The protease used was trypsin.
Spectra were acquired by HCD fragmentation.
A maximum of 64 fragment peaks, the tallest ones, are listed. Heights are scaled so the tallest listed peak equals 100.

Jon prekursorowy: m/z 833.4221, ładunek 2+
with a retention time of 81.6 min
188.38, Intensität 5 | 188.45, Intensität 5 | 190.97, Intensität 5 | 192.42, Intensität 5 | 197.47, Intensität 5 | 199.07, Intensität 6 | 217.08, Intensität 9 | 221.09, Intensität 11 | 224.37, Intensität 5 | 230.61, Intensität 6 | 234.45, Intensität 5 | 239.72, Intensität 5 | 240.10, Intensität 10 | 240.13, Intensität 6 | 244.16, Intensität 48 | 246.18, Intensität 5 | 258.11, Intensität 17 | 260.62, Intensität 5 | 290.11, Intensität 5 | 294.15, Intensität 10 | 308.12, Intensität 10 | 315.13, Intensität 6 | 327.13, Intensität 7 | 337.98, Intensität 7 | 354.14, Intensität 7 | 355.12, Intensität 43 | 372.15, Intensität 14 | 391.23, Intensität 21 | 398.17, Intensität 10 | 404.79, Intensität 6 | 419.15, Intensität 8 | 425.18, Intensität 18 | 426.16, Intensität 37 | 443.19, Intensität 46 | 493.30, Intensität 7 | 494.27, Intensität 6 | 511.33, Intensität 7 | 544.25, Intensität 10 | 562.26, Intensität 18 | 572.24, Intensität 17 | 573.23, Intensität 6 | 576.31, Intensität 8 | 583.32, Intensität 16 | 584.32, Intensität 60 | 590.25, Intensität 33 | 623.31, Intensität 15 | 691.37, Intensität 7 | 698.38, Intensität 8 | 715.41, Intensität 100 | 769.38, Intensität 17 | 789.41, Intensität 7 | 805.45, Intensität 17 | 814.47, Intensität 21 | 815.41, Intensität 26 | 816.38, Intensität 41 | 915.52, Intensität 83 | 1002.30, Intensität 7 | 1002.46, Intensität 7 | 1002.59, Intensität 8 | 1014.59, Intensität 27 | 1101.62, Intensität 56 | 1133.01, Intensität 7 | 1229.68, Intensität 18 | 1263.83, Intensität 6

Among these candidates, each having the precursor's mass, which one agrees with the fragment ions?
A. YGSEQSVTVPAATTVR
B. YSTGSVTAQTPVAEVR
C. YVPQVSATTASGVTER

YGSEQSVTVPAATTVR (A).

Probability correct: 99%
Peak assignments: 221.09 (b2), 240.13 (PAA internal), 290.11 (b3-H2O), 308.12 (b3), 419.15 (b4-H2O), 698.38 (y7-NH3), 715.41 (y7), 814.47 (y8), 915.52 (y9), 1014.59 (y10), 1101.62 (y11), 1229.68 (y12)